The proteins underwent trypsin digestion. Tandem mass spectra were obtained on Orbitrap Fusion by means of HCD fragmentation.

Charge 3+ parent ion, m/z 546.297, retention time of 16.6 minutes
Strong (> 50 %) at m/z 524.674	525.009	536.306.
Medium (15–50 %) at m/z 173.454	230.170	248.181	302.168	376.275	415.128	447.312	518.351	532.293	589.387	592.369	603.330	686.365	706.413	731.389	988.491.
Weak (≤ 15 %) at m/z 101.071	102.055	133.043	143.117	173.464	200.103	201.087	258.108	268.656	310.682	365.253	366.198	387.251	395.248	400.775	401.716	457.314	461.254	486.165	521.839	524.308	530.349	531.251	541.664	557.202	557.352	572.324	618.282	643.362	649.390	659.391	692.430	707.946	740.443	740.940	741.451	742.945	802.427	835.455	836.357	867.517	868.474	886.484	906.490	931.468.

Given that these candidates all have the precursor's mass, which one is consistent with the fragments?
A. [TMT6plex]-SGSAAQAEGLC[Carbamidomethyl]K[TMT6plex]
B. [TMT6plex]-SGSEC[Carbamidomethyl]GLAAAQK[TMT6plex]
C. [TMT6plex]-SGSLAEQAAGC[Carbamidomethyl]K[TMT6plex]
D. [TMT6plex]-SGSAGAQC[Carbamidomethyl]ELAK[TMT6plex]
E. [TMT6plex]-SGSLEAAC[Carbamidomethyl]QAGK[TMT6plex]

Answer: A

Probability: 0.99
Peak assignments:
| m/z | ion |
|---|---|
| 536.306 | y(2)+ |
| 532.293 | b(4)+ |
| 706.413 | y(4)+ |
| 603.330 | b(5)+ |
| 376.275 | y(1)+ |
| 731.389 | b(6)+ |
| 230.170 | tag ion |
| 988.491 | b(9)+ |
| 835.455 | y(5)+ |
| 802.427 | b(7)+ |
| 268.656 | y(2)++ |
| 906.490 | y(6)+ |
| 649.390 | y(3)+ |
| 931.468 | b(8)+ |
| 101.071 | Q immonium |
| 258.108 | int(AEG) |
| 461.254 | b(3)+ |
| 133.043 | C(cam) immonium |
| 102.055 | E immonium |